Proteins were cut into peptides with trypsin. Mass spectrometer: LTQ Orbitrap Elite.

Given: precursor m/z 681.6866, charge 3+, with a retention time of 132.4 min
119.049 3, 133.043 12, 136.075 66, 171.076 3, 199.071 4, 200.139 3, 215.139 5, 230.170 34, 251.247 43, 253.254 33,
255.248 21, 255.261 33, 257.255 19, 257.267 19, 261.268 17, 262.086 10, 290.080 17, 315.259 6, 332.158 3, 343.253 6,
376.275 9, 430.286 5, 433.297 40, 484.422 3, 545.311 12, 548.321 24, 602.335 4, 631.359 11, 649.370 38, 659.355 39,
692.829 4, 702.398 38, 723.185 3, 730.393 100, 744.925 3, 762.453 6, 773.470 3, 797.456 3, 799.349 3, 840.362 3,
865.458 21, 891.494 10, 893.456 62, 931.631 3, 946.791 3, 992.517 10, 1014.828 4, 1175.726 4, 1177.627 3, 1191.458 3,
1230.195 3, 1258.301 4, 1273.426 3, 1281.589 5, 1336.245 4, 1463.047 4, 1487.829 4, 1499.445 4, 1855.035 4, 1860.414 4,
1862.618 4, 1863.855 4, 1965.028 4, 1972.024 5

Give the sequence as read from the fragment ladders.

Precursor m/z 681.6866 at 3+ works out to 2042.038 Da neutral mass.

y ladder, read from the C-terminal end, beginning with water plus a proton (19.018):
y1 376.275: +357.257 = K(+229.16)
y2 433.297: +57.022 = G
y3 548.321: +115.024 = a mass that would fit D
y4 649.370: +101.049 = T
y5 762.453: +113.083 = L/I
y6 891.494: +129.041 = E
From: last y ion; to: whole peptide (MH+); difference: 1151.55 = an open gap

Starting from a proton (1.007), the b series reads from the N-terminus:
b1 343.253: +342.246 = L/I with the terminal +229.16
b2 430.286: +87.033 = S
b3 545.311: +115.025 = D
b4 602.335: +57.024 = G
b5 659.355: +57.020 = G
b6 730.393: +71.038 = A
b7 893.456: +163.063 = Y
b8 992.517: +99.061 = V
b10 1281.589: +289.072 = a mass that would fit C(+57.02) + E

Given the precursor mass, the b ion at 992.517 and the y ion at 891.494 break bonds that are 160.04 apart: C(+57.02)

The steps fix (tmt)-LSDGGAYVC(cam)ELT(115.024 Da)GK(tmt), where a mass stands for residues that they leave open. Read L as L or I.

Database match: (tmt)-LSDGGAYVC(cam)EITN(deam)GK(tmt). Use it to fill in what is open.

N(deam) accounts for the 115.024 gap (calc. 115.027).
Calculated mass 2042.040 Da; observed 2042.038 Da.

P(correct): 99%
Labelled peaks:
imm C(cam) 133.043
imm Y 136.075
internal IT 215.139
tag ion 230.170
internal C(cam)E-CO 262.086
internal C(cam)E 290.080
a_1 315.259
b_1 343.253
y_1 376.275
b_2 430.286
y_2 433.297
b_3 545.311
y_3 548.321
b_4 602.335
y_4-H2O 631.359
y_4 649.370
b_5 659.355
a_6 702.398
b_6 730.393
y_5 762.453
a_7 865.458
y_6 891.494
b_7 893.456
b_8 992.517
b_10 1281.589